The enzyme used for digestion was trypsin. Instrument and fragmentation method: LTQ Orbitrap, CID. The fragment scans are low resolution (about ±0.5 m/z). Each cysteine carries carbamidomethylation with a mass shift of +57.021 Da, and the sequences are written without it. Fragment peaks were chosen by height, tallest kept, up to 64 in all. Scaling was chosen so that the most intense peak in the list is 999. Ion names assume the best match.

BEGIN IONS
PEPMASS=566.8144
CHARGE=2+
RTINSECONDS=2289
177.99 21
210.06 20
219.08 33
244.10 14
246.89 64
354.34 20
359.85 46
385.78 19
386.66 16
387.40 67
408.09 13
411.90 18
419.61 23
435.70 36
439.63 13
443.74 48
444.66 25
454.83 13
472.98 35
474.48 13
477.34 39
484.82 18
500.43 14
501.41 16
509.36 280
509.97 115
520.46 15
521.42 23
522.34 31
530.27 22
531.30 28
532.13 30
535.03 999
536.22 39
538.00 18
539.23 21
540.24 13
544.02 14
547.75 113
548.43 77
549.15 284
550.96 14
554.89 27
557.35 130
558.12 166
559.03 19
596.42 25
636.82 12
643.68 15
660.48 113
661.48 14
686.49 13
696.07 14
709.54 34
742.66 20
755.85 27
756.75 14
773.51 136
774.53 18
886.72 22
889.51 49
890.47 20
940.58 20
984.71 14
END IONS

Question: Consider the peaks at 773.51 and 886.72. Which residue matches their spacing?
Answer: Subtraction gives 113.21, which matches the residue mass of leucine or isoleucine (L/I) (113.08).

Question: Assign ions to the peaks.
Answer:
mz,ion
660.48,y5
773.51,y6
387.40,y6^2
886.72,y7
509.36,y8^2
742.66,b6
889.51,b7
530.27,y4-NH3
219.08,a2
558.12,precursor-H2O^2
661.48,y5+i
774.53,y6+i
890.47,b7+i

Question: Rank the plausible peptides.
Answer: DMIIIRM[+15.9949]PK (very strong, 99%)

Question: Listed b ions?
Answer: b6 and b7.

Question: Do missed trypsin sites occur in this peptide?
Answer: Cleavage was missed after R6, for a total of 1.